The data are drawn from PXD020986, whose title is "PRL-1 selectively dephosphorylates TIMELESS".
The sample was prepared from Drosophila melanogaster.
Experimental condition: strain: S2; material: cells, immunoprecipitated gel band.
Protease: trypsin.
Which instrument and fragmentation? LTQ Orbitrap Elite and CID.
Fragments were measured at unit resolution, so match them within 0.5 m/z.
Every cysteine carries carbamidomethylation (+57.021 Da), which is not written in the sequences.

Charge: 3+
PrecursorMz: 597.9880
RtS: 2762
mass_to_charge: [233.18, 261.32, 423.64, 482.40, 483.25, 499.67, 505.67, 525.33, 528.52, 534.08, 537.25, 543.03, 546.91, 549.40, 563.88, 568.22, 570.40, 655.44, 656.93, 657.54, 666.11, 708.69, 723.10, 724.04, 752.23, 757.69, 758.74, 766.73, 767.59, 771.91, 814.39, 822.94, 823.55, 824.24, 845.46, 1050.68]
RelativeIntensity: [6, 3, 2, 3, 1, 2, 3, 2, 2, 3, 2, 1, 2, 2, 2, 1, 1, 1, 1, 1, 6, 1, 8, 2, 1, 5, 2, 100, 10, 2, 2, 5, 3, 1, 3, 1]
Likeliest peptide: FLSNEEQVHLIGHLR
Probability: 99%
Other candidates: n/a
PTMs: none; Calculated mass: 1790.9428 Da; Error: -0.3 ppm; Explained intensity: 73%; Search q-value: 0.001; Protein: Uncharacterized protein CG7065 (CG7065, Q7YZA2); Residues: 850-864; Measured neutral mass: 1790.942 Da; Order taken from the database: E5-V8, H9-I11, G12-R15
Interpreted peaks:
a2: 233.18
b2: 261.32
y7++: 423.64
y4: 482.40
y4 isotope: 483.25
y11++: 666.11
y12++: 723.10
y13-H2O++: 757.69
y13++: 766.73
y14++: 822.94
y7: 845.46